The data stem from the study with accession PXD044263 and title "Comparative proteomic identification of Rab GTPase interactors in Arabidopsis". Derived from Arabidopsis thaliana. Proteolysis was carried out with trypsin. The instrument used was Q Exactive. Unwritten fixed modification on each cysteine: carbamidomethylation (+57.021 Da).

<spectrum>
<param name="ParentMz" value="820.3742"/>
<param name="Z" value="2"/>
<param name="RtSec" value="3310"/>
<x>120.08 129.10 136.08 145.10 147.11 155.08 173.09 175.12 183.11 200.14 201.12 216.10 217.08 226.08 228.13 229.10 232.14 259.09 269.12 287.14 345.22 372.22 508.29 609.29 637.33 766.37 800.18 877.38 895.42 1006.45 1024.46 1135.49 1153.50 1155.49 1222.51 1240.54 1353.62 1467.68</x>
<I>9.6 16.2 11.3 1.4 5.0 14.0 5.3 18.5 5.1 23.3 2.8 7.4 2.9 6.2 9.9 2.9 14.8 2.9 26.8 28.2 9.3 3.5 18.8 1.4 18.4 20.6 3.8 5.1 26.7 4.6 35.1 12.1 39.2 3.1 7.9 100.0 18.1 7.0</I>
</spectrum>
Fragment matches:
  175.12 y1 +R
  232.14 y2 +G
  345.22 y3 +L
  508.29 y4 +Y
  637.33 y5 +E
  766.37 y6 +E
  895.42 y7 +E
  1024.46 y8 +E
  1153.50 y9 +E
  1240.54 y10 +S
  1353.62 y11 +L
  173.09 b2 +AT
  287.14 b3 +N
  1006.45 y8-H2O
  1135.49 y9-H2O
  1222.51 y10-H2O
  155.08 b2-H2O
  269.12 b3-H2O
  145.10 a2
  183.11 internal LS-H2O
  200.14 internal NL-CO
  201.12 internal LS
  216.10 internal TN
  217.08 internal SE
  228.13 internal NL
  259.09 internal EE
  136.08 immonium Y
Proposed peptide: ATNLSEEEEEYLGR 99%
Formula: C68H106N18O29; Theoretical neutral mass: 1638.7373 Da; Error: -2.1 ppm; Backbone bonds with an ion: 12 of 13; Neutral mass: 1638.734 Da; Order not fixed by the main ion series: A1-T2